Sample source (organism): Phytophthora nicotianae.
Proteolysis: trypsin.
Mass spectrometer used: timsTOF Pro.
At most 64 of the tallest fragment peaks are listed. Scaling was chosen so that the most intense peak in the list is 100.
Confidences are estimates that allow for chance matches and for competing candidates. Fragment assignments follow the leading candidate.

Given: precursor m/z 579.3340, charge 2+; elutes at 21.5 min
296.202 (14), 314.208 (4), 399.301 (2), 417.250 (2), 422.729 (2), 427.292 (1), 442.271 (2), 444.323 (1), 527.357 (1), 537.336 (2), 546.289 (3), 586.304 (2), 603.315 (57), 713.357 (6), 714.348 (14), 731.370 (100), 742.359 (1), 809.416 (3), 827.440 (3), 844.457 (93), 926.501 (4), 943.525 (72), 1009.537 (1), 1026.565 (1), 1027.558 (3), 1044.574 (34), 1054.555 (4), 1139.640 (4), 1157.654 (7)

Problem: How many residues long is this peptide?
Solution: 10 residues long.

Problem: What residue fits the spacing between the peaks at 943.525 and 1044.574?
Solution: The residue mass of threonine (T) is 101.048, which matches the gap of 101.049.

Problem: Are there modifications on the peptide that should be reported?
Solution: No.

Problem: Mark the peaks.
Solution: 417.25 -> y(3)+ +ELR; 546.29 -> y(4)+ +E; 603.32 -> y(5)+ +G; 731.37 -> y(6)+ +Q; 844.46 -> y(7)+ +I; 422.73 -> y(7)++; 943.53 -> y(8)+ +V; 1044.57 -> y(9)+ +T; 314.21 -> b(3)+ +ITV; 427.29 -> b(4)+ +I; 713.36 -> y(6)-H2O+; 714.35 -> y(6)-NH3+; 827.44 -> y(7)-NH3+; 926.50 -> y(8)-NH3+; 1026.57 -> y(9)-H2O+; 1027.56 -> y(9)-NH3+; 296.20 -> b(3)-H2O+; 537.34 -> b(5)-H2O+; 399.30 -> a(4)+; 1157.65 -> prec+; 442.27 -> TVIQ internal

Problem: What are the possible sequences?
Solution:
  ITVIQGEELR	99%

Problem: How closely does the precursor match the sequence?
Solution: Theoretical m/z = 579.3299, thus error = +7.1 ppm.